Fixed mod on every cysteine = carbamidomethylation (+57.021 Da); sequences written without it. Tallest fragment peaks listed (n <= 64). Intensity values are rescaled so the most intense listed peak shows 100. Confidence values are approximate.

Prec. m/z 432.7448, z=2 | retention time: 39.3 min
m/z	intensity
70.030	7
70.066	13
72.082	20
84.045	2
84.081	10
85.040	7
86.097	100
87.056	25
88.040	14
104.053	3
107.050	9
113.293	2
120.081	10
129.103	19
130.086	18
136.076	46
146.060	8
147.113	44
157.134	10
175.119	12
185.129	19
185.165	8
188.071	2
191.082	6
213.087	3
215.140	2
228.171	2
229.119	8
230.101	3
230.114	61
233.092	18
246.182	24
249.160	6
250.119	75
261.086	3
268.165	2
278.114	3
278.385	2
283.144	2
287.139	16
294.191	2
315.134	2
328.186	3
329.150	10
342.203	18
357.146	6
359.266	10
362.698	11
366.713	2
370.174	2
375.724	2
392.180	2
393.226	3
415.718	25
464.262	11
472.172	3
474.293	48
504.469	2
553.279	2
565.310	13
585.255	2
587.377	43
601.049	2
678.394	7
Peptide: NYLDIVK
Probability: 99%
PTMs: none
Protein's organism: Synechocystis sp.
Observed mass: 863.475 Da
Peak annotations:
147.113 y1
246.182 y2
359.266 y3
474.293 y4
587.377 y5
294.191 y5^2+
375.724 y6^2+
278.114 b2
129.103 y1-H2O
130.086 y1-NH3
228.171 y2-H2O
261.086 b2-NH3
87.056 a1
250.119 a2
229.119 LD internal
328.186 DIV internal
342.203 LDI internal
392.180 YLD internal
72.082 imm. V
84.081 imm. K-NH3
86.097 imm. L/I
88.040 imm. D
136.076 imm. Y

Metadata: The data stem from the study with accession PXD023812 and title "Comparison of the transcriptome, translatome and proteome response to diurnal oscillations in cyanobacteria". Sample species: Synechocystis sp. PCC 6803 substr. GT-I. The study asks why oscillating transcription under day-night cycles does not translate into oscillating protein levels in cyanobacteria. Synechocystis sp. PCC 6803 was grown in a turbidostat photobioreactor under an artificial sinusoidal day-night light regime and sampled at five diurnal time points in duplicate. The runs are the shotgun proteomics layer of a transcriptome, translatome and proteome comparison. Sample details: strain: PCC 6803 substrain GT-I; material: cells; medium: BG-11; setting: turbidostat photobioreactor, artificial day-night light regime, 7% CO2. The digesting enzyme was trypsin. The fragmentation method was HCD, and the measurements were made on Q Exactive HF.